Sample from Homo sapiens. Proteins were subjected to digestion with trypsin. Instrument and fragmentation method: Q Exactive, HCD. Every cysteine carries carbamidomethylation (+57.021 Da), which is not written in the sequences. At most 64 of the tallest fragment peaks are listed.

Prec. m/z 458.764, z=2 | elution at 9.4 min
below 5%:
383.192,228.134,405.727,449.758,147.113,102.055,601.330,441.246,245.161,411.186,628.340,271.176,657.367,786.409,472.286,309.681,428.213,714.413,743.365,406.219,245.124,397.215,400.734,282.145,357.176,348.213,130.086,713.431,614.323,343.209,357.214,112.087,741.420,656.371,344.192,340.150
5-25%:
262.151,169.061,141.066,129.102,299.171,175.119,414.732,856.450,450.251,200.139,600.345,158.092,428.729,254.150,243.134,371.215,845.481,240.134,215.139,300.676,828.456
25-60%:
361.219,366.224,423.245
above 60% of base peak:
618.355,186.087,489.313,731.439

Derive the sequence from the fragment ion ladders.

Since the precursor at m/z 458.764 has charge 2+, its neutral mass is 915.513 Da.

y fragments, read from the C-terminus, starting with one water and one proton (19.018):
y1 175.119: +156.101 = R
y2 262.151: +87.032 = S
y3 361.219: +99.068 = V
y4 489.313: +128.094 = K
y5 618.355: +129.042 = E
y6 731.439: +113.084 = L/I
y7 845.481: +114.042 = N
Last y ion to MH+: 71.04 = A

Start at 1.007 (a proton) and follow the b series from the N-terminus:
b2 186.087: +185.080 = a gap, perhaps A + N, or G + Q
b3 299.171: +113.084 = L/I
b4 428.213: +129.042 = E

This spectrum was matched to ANLEKVSR, which has a computed mass of 915.514 Da. Note that the steps do not separate L from I.

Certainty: 99%
Assignments:
mz,ion
175.119,y1 +R
262.151,y2 +S
361.219,y3 +V
489.313,y4 +K
245.161,y4^2+
618.355,y5 +E
309.681,y5^2+
731.439,y6 +L
366.224,y6^2+
845.481,y7 +N
423.245,y7^2+
186.087,b2 +AN
299.171,b3 +L
428.213,b4 +E
245.124,y2-NH3
343.209,y3-H2O
344.192,y3-NH3
472.286,y4-NH3
600.345,y5-H2O
601.330,y5-NH3
300.676,y5-H2O^2+
713.431,y6-H2O
714.413,y6-NH3
357.214,y6-H2O^2+
828.456,y7-NH3
414.732,y7-NH3^2+
169.061,b2-NH3
282.145,b3-NH3
411.186,b4-NH3
158.092,a2
271.176,a3
449.758,parent-H2O^2+
450.251,parent-NH3^2+
200.139,internal NL-CO
215.139,internal LE-CO
228.134,internal NL
243.134,internal LE
357.176,internal NLE
102.055,Imm-E
112.087,Imm-R-NH3